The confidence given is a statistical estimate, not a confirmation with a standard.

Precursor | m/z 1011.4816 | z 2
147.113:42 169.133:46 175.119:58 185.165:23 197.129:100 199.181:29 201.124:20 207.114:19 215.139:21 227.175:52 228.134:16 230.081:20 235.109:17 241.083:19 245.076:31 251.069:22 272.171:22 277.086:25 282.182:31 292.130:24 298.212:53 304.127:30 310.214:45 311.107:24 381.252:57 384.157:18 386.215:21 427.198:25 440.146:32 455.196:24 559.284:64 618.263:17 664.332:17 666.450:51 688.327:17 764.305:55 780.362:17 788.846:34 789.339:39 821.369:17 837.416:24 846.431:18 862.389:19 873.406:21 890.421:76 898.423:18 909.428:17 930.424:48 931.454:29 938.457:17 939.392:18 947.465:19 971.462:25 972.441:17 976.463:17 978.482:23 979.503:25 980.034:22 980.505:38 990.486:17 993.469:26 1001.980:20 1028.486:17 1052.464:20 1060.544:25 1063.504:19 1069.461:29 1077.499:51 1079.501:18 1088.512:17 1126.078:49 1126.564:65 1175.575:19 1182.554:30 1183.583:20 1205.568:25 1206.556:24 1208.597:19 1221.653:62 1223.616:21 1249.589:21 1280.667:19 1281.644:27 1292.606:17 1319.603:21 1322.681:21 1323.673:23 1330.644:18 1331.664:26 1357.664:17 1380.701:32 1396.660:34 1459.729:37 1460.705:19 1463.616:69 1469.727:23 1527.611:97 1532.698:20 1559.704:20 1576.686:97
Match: YM[Oxidation]EIM[Oxidation]TPSSSYVQNLVK (75%)
Assigned peaks:
147.113 → y1+
311.107 → b2+
440.146 → b3+
1221.653 → y11+
1322.681 → y12+
1469.727 → y13+

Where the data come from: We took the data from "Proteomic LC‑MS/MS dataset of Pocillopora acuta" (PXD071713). Organism(s): Pocillopora acuta. Experimental condition: material: whole larvae (pool of 10); time: planula larva. The peptides result from digestion with trypsin. Peptides were fragmented with HCD and the spectra were recorded on Q Exactive HF.